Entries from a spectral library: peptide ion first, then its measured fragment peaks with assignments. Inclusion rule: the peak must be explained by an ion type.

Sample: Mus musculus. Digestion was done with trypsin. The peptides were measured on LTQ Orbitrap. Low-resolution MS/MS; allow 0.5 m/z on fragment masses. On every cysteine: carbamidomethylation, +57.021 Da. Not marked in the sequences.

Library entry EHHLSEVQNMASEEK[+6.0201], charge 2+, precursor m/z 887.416
386.10 361 <b3-H2O>;
516.98 79 <b4>;
569.27 260 <y5>;
715.35 134 <b6-H2O>;
754.25 1000 <y13++>;
814.22 598 <y7 or b7-H2O>;
878.12 891 <parent-H2O++>;
942.24 757 <y8>;
943.18 119 <y8 isotope>;
1041.47 290 <y9>;
1042.49 186 <y9 isotope>;
1170.40 151 <y10>;
1171.31 82 <y10 isotope>;
1187.28 145 <b10-H2O>;
1205.40 84 <b10>;
1257.35 952 <y11>;
1258.42 965 <b11-H2O>;
1259.35 51 <b11-H2O isotope>;
1276.37 125 <b11>;
1370.37 438 <y12>;
1371.34 237 <y12 isotope>;
1475.40 136 <b13-NH3>;
1507.64 288 <y13>;
1603.48 72 <b14-H2O>;
1604.57 114 <b14-NH3>
Match confidence: 0.99

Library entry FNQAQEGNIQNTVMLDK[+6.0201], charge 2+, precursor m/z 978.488
381.27 158 <y3>;
461.19 94 <b4>;
512.28 513 <y4>;
589.10 156 <b5>;
590.24 57 <b5 isotope>;
611.24 154 <y5>;
700.16 69 <b6-H2O>;
701.13 249 <b6-NH3>;
712.41 170 <y6>;
718.18 176 <b6>;
747.10 80 <a7>;
775.00 92 <b7 or y14-H2O++>;
808.26 67 <y7-H2O>;
826.38 413 <y7>;
847.76 422 <y15++>;
871.35 65 <b8-H2O>;
872.18 122 <b8-NH3>;
889.23 77 <b8>;
936.30 96 <y8-H2O>;
937.33 191 <y8-NH3>;
954.47 658 <y8>;
985.34 80 <b9-NH3>;
1002.34 163 <b9>;
1067.32 432 <y9>;
1113.45 203 <b10-NH3>;
1130.34 127 <b10>;
1181.64 152 <y10>;
1221.39 68 <y11-NH3>;
1238.51 1000 <y11>;
1244.46 117 <b11>;
1327.41 78 <b12-H2O>;
1345.35 94 <b12>;
1349.56 130 <y12-H2O>;
1367.54 700 <y12>;
1427.41 342 <b13-NH3>;
1444.36 345 <b13>;
1477.56 77 <y13-H2O>;
1495.57 241 <y13>;
1566.60 398 <y14>;
1575.42 144 <b14>;
1670.51 122 <b15-H2O>;
1688.63 204 <b15>
Match confidence: 0.99

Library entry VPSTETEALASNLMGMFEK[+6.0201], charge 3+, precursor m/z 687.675
429.18 157 <y3>;
500.27 146 <b10++>;
560.05 47 <y4>;
591.63 81 <b12-H2O++>;
617.30 385 <y5>;
618.31 60 <y5 isotope>;
648.19 85 <b13-H2O++>;
657.44 1000 <b13++>;
722.81 176 <b14++>;
744.22 62 <b7>;
748.10 450 <y6>;
751.32 131 <b15++>;
816.72 237 <b16++>;
861.28 52 <y7>;
862.16 32 <y7 isotope>;
928.28 109 <b9>;
929.43 49 <b9 isotope>;
999.24 135 <b10>;
1000.34 25 <b10 isotope>
Match confidence: 0.99

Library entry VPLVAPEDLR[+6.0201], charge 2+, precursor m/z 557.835
294.19 829 <y2>;
310.19 201 <b3>;
381.22 298 <a4>;
409.25 225 <y3 or b4>;
480.26 336 <b5>;
508.27 652 <y9++>;
635.23 797 <y5>;
636.33 23 <y5 isotope>;
706.29 1000 <y6>;
707.16 43 <y6 isotope>;
805.33 451 <y7>;
806.30 18 <y7 isotope>;
821.25 911 <b8>;
918.36 329 <y8>;
919.26 18 <y8 isotope>
Match confidence: 0.99

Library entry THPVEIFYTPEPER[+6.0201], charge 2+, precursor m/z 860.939
336.16 37 <b3>;
407.11 108 <y3>;
435.12 26 <b4>;
564.32 60 <b5>;
633.27 359 <y5>;
659.26 32 <b6-H2O>;
677.21 62 <b6>;
734.43 324 <y6>;
741.64 226 <y12++>;
810.87 123 <y13++>;
824.38 127 <b7>;
897.42 194 <y7>;
959.40 61 <a8>;
987.22 184 <b8>;
988.41 37 <b8 isotope>;
1044.29 359 <y8>;
1088.39 230 <b9>;
1089.23 30 <b9 isotope>;
1157.40 102 <y9>;
1286.43 137 <y10>;
1314.52 70 <b11>;
1482.73 1000 <y12>;
1483.54 328 <y12 isotope>;
1540.71 45 <b13>
Match confidence: 0.99